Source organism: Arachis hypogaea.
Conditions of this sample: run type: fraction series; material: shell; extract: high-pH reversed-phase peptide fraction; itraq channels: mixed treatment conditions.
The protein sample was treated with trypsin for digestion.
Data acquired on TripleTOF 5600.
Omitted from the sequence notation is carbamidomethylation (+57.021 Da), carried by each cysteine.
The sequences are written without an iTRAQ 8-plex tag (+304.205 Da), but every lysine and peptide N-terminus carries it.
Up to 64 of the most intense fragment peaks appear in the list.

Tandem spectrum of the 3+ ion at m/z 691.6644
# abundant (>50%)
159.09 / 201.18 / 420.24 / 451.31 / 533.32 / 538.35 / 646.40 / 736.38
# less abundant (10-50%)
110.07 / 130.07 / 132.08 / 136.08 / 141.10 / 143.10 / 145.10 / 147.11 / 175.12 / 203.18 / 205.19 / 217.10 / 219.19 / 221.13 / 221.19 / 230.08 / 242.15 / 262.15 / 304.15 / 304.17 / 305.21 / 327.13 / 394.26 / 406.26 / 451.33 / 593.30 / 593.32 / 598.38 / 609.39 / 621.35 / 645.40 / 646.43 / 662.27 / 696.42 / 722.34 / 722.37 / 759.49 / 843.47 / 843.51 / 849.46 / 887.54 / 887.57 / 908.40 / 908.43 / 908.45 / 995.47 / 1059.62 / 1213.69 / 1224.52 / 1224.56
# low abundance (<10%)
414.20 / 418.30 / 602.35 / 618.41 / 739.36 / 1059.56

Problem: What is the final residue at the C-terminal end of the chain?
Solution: Arginine, i.e. R.

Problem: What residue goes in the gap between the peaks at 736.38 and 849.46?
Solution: The gap equals 113.08 and corresponds to leucine or isoleucine (L/I), which has a residue mass of 113.08.

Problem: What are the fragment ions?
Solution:
ion	m/z
y(1) +R	175.12
y(2) +S	262.15
y(5) +SMI	593.30
y(6) +E	722.34
y(7) +W	908.43
y(8) +S	995.47
y(10) +ND	1224.52
b(1) +T	406.26
b(3) +TN	621.35
b(4) +D	736.38
b(5) +I	849.46
W immonium	159.09
whole tag	305.21

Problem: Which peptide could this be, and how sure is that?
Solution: TTNDINDSWESMISR
Certainty: almost certain

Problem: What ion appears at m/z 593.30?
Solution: Ion y(5) is the peak at m/z 593.30: the last 5 residues (SMISR), charge 1+.

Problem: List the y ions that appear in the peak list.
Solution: y1, y2, y5, y6, y7, y8 and y10.

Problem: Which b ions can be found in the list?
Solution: b1, b3, b4 and b5.

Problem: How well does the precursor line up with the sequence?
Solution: Against the calculated m/z of 691.6669, the error is -3.6 ppm.